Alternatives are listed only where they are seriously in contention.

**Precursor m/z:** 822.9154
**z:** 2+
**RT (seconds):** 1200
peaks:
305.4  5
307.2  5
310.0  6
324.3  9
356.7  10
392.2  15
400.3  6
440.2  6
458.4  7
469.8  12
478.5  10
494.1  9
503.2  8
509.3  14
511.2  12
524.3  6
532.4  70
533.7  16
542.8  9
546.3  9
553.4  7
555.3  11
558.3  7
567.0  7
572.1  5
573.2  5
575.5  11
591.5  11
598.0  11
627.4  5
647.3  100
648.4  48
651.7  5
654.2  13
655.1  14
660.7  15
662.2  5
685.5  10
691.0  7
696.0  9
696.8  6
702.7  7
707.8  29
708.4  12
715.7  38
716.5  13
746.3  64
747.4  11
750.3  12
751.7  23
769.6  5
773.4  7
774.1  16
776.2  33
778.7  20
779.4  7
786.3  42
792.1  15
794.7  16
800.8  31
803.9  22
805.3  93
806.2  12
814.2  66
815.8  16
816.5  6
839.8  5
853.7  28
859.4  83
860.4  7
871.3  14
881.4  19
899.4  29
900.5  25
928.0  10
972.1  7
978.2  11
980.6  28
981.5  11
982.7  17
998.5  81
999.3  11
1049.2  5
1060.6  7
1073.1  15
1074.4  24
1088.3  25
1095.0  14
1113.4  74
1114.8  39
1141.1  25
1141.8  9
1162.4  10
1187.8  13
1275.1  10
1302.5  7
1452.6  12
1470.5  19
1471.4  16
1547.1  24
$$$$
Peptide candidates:
1. VDKDNTIIVDGQGDR | 0.99
Formula: C67H113N21O27
Theoretical neutral mass: 1643.8115 Da
Error: +2.9 ppm
Bonds covered: 9 of 14
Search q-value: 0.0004
Protein's organism: Eubacterium maltosivorans
Precursor neutral mass: 1643.816 Da
Stretches of unproven order: D4-N5, T6-I7, G11-D14
Fragment assignments: 440.2 b4-H2O | 532.4 y5 | 555.3 b5-NH3 | 572.1 b5 | 647.3 y6 | 648.4 y6 isotope | 651.7 y12^2 | 655.1 b6-H2O | 715.7 y13^2 | 746.3 y7 | 747.4 y7 isotope | 773.4 y14^2 | 786.3 b7 | 814.2 parent-H2O^2 | 859.4 y8 | 860.4 y8 isotope | 881.4 b8-H2O | 899.4 b8 | 980.6 b9-H2O | 998.5 b9 | 1113.4 b10 | 1302.5 y12 | 1452.6 b14-H2O | 1470.5 b14 | 1471.4 b14 isotope

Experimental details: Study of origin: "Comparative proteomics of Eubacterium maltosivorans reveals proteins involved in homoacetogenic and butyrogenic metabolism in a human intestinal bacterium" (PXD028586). The sample is from Eubacterium maltosivorans. Cells harvested at late exponential phase; in-stage-tip preparation with DTT reduction, acrylamide alkylation, on-tip trypsin digestion on C18 membranes; nanoLC-MS/MS on an LTQ-Orbitrap XL. Sample details: material: cells; time: late exponential phase. Protein digestion was performed with trypsin. Fragmentation used: CID. The fragment scans are low resolution (about ±0.5 m/z).